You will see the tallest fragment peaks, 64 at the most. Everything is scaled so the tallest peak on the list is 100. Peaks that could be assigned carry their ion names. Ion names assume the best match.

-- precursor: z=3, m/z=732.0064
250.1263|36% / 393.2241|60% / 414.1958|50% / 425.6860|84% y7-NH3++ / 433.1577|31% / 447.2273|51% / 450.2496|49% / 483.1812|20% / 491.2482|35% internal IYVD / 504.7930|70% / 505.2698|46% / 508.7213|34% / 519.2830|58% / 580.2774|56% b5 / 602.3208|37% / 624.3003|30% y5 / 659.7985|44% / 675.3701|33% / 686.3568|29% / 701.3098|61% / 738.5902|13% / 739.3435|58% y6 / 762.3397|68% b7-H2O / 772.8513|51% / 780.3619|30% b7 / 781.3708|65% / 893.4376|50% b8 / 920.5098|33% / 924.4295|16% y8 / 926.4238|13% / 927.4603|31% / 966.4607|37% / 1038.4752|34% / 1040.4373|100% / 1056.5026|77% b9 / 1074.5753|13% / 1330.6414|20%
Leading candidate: SMFTLAEIYVDGQDFSNTR
ID confidence: 0.90
Monoisotopic mass: 2193.0048 Da; Mass error: -3.4 ppm; Cleavages seen: 7 of 18; Observed mass: 2192.997 Da; Stretches of unproven order: S1-L5, A6-E7, V10-D11, G12-Q13, F15-R19

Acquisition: Sample: Flavobacterium johnsoniae. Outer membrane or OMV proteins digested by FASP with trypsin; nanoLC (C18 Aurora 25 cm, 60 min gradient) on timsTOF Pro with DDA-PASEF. Recorded for this sample: medium: CYE medium. Peptides were generated by digestion with trypsin. Measured on timsTOF Pro.